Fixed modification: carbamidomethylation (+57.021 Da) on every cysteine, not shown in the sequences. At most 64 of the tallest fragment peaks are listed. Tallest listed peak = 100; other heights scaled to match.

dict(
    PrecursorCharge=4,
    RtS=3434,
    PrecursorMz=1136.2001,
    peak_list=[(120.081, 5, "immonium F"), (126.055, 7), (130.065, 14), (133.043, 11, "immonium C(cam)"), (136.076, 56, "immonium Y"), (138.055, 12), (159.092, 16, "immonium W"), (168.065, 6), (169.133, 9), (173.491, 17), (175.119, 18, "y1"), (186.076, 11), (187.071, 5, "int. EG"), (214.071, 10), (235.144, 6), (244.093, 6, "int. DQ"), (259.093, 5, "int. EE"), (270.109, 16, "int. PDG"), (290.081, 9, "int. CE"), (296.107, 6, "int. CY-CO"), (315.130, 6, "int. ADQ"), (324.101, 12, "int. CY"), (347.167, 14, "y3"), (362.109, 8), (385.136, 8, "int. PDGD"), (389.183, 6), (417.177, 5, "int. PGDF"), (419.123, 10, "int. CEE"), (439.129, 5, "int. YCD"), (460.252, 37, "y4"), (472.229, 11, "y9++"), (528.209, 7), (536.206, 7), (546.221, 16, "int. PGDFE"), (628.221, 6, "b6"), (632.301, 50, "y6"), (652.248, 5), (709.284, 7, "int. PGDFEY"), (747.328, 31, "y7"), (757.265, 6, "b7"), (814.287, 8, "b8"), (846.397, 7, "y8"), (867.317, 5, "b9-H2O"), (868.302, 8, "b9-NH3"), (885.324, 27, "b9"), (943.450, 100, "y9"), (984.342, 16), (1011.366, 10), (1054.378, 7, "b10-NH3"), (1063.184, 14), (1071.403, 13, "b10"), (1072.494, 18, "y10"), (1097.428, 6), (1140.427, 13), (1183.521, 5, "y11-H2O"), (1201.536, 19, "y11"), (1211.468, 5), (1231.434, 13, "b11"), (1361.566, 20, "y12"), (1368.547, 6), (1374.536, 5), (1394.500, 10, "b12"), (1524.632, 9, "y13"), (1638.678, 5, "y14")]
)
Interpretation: NPDGDEEGAWCYVADQPGDFEYCDLNYCEEPVDGDLGDR, firm
Modified residues: only the fixed ones
Formula: C191H265N49O75S3
Matched intensity: 76%
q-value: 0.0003
Organism: Bos taurus

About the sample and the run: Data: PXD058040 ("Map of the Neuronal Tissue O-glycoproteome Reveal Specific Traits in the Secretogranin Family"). Source species: Homo sapiens. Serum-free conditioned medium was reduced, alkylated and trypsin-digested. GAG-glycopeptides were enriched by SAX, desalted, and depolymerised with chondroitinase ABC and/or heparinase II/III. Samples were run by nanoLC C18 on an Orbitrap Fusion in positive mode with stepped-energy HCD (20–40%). The sample: strain: SH-SY5Y; material: conditioned culture medium (secretome); genotype: wild type; medium: serum-free RPMI. The protein sample was treated with trypsin for digestion. The instrument in this experiment was Orbitrap Fusion; ions were fragmented by HCD.